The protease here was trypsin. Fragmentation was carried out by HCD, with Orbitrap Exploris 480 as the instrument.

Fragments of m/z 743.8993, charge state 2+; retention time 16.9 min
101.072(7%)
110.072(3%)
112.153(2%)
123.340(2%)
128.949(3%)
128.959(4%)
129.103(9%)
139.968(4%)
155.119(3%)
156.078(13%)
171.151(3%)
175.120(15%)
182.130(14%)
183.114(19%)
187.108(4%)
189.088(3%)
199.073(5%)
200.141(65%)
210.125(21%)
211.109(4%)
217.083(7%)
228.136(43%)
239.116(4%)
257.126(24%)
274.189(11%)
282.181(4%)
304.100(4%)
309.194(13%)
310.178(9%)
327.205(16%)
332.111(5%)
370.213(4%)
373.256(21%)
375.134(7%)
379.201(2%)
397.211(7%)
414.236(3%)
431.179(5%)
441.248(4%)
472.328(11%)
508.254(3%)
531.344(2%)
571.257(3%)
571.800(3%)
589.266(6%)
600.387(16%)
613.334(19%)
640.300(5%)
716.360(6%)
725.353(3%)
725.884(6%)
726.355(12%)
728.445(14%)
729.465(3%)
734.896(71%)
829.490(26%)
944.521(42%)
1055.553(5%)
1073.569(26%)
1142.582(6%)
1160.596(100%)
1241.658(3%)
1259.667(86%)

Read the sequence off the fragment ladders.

The uncharged mass of the precursor at m/z 743.8993 (2+) is 1485.784 Da.

y series, C-terminal residue first, counted from water plus a proton (19.018):
y1 175.120: +156.102 = R
y2 274.189: +99.069 = V
y3 373.256: +99.067 = V
y4 472.328: +99.072 = V
y5 600.387: +128.059 = Q
y6 728.445: +128.058 = Q
y7 829.490: +101.045 = T
y8 944.521: +115.031 = D
y9 1073.569: +129.048 = E
y10 1160.596: +87.027 = S
y11 1259.667: +99.071 = V
The gap from the last y ion to the whole peptide (MH+) is 227.12, which corresponds to possibly A + R, or L/I + N, or Q + V (order not shown)

From the N-terminus, the b series, with one proton (1.007) as its origin:
b2 228.136: +227.129 = possibly A + R, or L/I + N, or Q + V (order not shown)
b3 327.205: +99.069 = V
b4 414.236: +87.031 = S

So far the sequence reads [227.129]VSEDTQQVVVR, with masses in place of the unread parts.

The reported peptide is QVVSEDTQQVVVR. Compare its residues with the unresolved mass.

The gap of 227.129 is QV, calculated 227.127.
Whole peptide: calculated 1485.779 Da, measured 1485.784.

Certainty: confident
Peak labels: a1 (101.072), y1 (175.120), int VS (187.108), int SE-CO (189.088), int SE-H2O (199.073), a2 (200.141), b2-H2O (210.125), b2-NH3 (211.109), int SE (217.083), b2 (228.136), int QQ (257.126), y2 (274.189), b3-H2O (309.194), b3-NH3 (310.178), b3 (327.205), int SED (332.111), y3 (373.256), b4-NH3 (397.211), b4 (414.236), int VSED (431.179), y4 (472.328), y10-H2O(2+) (571.800), y5 (600.387), b6-H2O (640.300), y6 (728.445), parent-H2O(2+) (734.896), y7 (829.490), y8 (944.521), y9-H2O (1055.553), y9 (1073.569), y10-H2O (1142.582), y10 (1160.596), y11-H2O (1241.658), y11 (1259.667)